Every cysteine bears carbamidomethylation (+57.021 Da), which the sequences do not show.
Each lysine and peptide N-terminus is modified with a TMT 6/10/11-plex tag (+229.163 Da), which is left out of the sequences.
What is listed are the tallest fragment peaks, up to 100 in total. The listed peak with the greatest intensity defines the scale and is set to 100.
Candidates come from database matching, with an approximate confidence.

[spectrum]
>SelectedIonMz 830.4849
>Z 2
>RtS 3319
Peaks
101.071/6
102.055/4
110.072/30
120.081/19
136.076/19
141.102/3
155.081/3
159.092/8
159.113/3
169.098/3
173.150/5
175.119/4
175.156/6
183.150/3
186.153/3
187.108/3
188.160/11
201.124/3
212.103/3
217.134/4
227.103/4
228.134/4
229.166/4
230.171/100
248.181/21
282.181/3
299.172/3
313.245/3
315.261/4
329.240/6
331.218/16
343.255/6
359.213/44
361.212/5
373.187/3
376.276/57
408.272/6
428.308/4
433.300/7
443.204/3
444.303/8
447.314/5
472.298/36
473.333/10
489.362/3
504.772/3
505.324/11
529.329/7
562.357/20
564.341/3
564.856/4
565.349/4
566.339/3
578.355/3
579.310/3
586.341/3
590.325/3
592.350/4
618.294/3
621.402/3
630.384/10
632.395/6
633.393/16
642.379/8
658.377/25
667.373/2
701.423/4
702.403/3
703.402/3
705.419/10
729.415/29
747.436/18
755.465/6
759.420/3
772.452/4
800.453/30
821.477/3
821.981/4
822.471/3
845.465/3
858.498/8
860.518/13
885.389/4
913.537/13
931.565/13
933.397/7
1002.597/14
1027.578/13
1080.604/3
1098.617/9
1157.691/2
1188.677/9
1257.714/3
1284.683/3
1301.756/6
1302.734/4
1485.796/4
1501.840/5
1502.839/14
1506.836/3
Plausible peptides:
  ELWAALNAWK (prob. 0.99)
Formula: C74[13C]8H124N16[15N]2O18 | Monoisotopic mass: 1658.9550 Da | Precursor error: +0.1 ppm | From protein: Grancalcin (GCA, P28676) | Location: 116-125 | Measured neutral mass: 1658.955 Da | Residues whose order the peaks leave open: none
Assignments:
| m/z | ion |
|---|---|
| 102.06 | imm(E) |
| 159.09 | imm(W) |
| 228.13 | int LN |
| 230.17 | whole tag |
| 299.17 | int ALN |
| 331.22 | a1 |
| 359.21 | b1 |
| 376.28 | y1 |
| 444.30 | a2 |
| 472.30 | b2 |
| 562.36 | y2 |
| 630.38 | a3 |
| 633.39 | y3 |
| 658.38 | b3 |
| 701.42 | a4 |
| 729.42 | b4 |
| 747.44 | y4 |
| 772.45 | a5 |
| 800.45 | b5 |
| 821.48 | precursor-H2O^2 |
| 821.98 | precursor-NH3^2 |
| 860.52 | y5 |
| 913.54 | b6 |
| 931.57 | y6 |
| 1002.60 | y7 |
| 1027.58 | b7 |
| 1080.60 | b8-H2O |
| 1098.62 | b8 |
| 1188.68 | y8 |
| 1301.76 | y9 |

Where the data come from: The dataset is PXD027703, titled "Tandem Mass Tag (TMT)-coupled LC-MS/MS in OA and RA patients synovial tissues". Sample origin: Homo sapiens. Experimental condition: run type: fraction series; material: synovial tissue; mixed groups: rheumatoid arthritis pools and osteoarthritis pools; extract: high pH reversed-phase peptide fraction. Enzyme: trypsin. These are HCD spectra acquired on Q Exactive.